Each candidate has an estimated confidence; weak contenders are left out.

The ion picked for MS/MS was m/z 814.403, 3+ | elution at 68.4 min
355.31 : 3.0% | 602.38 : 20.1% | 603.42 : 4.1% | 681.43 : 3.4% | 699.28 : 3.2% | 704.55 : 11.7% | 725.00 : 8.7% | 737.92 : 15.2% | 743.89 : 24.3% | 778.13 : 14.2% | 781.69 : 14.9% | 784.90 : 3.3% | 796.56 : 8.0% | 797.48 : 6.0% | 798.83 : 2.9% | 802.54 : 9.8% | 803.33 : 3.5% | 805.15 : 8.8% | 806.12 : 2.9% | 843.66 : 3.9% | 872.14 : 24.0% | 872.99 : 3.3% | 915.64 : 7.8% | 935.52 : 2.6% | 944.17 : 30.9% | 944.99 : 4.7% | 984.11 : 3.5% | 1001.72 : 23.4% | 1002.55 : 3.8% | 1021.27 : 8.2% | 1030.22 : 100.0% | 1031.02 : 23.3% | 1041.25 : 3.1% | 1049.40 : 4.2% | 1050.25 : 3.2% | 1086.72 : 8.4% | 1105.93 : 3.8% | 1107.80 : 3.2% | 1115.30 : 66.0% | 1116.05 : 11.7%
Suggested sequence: VIGIGDGSGMFPIDSSIKDYNQK
Probability correct: 0.99
PTMs: none | Molecular formula: C107H169N27O36S | Theoretical neutral mass: 2440.1944 Da | Bond coverage: 11 of 22
Ions assigned: {"355.31": "a4", "699.28": "b8", "704.55": "y12 2+", "725.00": "y20 3+", "743.89": "y21 3+", "778.13": "y13 2+", "781.69": "y22 3+", "843.66": "y14 2+", "872.14": "y15 2+", "915.64": "y16 2+", "944.17": "y17 2+", "1001.72": "y18 2+", "1030.22": "y19 2+", "1086.72": "y20 2+", "1115.30": "y21 2+"}

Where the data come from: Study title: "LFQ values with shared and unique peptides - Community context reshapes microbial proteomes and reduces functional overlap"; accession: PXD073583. Recorded for this sample: medium: YCFA medium. Digestion of the proteins employed trypsin. The technique used to fragment the peptides was CID. Fragment masses are of low resolution, good to about 0.5 m/z.